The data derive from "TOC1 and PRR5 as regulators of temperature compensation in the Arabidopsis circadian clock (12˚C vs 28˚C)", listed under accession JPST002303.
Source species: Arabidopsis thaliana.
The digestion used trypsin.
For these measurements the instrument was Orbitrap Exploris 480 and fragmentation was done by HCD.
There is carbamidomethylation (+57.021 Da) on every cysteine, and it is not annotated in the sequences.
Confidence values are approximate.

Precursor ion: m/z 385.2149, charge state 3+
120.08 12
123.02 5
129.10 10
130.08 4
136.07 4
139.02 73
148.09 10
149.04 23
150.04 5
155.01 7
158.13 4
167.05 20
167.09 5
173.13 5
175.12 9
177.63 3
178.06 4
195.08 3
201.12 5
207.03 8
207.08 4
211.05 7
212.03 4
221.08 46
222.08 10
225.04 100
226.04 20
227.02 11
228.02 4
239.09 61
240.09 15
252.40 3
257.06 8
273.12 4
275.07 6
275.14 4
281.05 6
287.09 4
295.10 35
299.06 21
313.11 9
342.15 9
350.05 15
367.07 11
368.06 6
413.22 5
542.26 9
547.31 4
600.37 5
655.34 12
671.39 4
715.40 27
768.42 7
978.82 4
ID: LSGQLLEHTR [fairly confident]
Chemical formula: C49H84N16O16; Calculated monoisotopic mass: 1152.6251 Da; Precursor mass error: -1.9 ppm; Matched intensity: 7%; Backbone bonds with an ion: 6 of 9; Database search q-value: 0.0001
Peak identities:
120.08 12 ?
123.02 5 ?
129.10 10 ?
130.08 4 ?
136.07 4 ?
139.02 73 ?
148.09 10 ?
149.04 23 ?
150.04 5 ?
155.01 7 ?
158.13 4 ?
167.05 20 ?
167.09 5 ?
173.13 5 a2
175.12 9 y1
177.63 3 ?
178.06 4 ?
195.08 3 ?
201.12 5 b2
207.03 8 ?
207.08 4 ?
211.05 7 ?
212.03 4 ?
221.08 46 ?
222.08 10 ?
225.04 100 ?
226.04 20 ?
227.02 11 ?
228.02 4 ?
239.09 61 ?
240.09 15 ?
252.40 3 ?
257.06 8 ?
273.12 4 ?
275.07 6 ?
275.14 4 ?
281.05 6 ?
287.09 4 ?
295.10 35 ?
299.06 21 ?
313.11 9 ?
342.15 9 ?
350.05 15 ?
367.07 11 ?
368.06 6 ?
413.22 5 y3
542.26 9 y4
547.31 4 ?
600.37 5 ?
655.34 12 y5
671.39 4 ?
715.40 27 ?
768.42 7 y6
978.82 4 ?